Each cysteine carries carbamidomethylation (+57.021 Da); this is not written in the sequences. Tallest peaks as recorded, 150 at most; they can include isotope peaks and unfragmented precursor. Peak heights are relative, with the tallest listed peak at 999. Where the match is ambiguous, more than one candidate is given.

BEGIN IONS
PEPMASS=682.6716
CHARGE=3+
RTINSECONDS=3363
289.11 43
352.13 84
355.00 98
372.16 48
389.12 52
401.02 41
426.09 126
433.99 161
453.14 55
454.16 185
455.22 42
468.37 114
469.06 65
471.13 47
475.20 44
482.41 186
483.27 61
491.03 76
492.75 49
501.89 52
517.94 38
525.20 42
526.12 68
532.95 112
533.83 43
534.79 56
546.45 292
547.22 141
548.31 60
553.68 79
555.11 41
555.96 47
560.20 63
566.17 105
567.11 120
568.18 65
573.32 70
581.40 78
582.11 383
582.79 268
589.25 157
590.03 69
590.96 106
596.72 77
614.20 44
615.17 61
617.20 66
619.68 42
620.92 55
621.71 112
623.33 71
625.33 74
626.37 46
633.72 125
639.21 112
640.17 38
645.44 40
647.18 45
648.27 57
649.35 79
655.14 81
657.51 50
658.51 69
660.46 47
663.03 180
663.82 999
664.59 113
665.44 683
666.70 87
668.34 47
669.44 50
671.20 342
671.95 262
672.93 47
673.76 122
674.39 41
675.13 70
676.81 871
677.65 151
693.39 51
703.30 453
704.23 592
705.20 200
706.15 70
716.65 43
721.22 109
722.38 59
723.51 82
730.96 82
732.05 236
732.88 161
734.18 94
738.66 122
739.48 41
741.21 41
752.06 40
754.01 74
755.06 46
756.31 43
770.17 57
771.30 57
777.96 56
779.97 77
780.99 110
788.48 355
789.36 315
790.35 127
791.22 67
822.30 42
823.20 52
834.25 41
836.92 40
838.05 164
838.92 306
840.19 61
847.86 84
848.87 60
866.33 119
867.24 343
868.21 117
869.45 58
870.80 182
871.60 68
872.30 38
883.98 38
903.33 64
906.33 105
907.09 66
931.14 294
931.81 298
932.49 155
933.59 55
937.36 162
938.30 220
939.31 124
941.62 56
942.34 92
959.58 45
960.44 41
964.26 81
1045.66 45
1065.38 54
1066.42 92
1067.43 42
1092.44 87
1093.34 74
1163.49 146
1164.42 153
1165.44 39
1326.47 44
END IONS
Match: QGWVLHPYQAYNNWAAK - confident
Modified residues: none | Elemental formula: C97H132N26O24 | Share of listed intensity explained: 22% | Backbone bonds with an ion: 10 of 16 | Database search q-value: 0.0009 | Precursor neutral mass: 2044.993 Da | Stretches of unproven order: Q1-G2, H6-Q9, A15-K17
Peak assignments: 676.81 parent-H2O^3 | 703.30 y6 | 788.48 y13^2 | 931.14 y15^2 | 546.45 b9-H2O^2 | 732.05 y12^2 | 482.41 b8-H2O^2 | 454.16 b4-NH3 | 838.05 y14^2 | 937.36 y8 | 433.99 y7^2 | 589.25 y5 | 866.33 y7 | 590.96 b10^2 | 372.16 b3 | 475.20 y4 | 289.11 y3 | 455.22 b4-NH3 13C

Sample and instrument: The peptides come from proteins digested with trypsin. These are CID spectra. Fragments were measured at unit resolution, so match them within 0.5 m/z.